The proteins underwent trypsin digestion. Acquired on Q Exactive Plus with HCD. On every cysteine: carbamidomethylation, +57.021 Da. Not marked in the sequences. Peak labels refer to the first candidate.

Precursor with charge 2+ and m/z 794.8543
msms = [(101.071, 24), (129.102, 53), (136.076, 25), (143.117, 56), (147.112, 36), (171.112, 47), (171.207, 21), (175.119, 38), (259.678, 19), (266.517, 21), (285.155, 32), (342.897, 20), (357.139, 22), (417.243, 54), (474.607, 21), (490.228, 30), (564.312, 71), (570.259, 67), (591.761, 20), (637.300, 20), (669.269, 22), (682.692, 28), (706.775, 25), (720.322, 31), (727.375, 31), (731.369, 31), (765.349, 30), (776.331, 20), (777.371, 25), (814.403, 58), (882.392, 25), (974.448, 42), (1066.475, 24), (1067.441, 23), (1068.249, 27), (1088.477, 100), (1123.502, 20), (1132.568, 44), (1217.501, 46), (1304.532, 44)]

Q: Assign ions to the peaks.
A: y9+ (1088.477) | y5+ (564.312) | y7+ (814.403) | a2+ (143.117) | y4+ (417.243) | y1-H2O+ (129.102) | b2+ (171.112) | y1+ (147.112) | b3+ (285.155) | y6+ (727.375) | immonium Y (136.076)

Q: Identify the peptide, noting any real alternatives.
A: VANSENCSYFGNVK
Posterior probability: 0.99

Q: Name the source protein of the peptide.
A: NADPH:adrenodoxin oxidoreductase, mitochondrial (AXG93_3415s1040, A0A176WF58), residues 92 to 105 (not unique: other genes encoding it, 1).

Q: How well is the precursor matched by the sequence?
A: By calculation the m/z is 794.8567, which means an error of -3.0 ppm.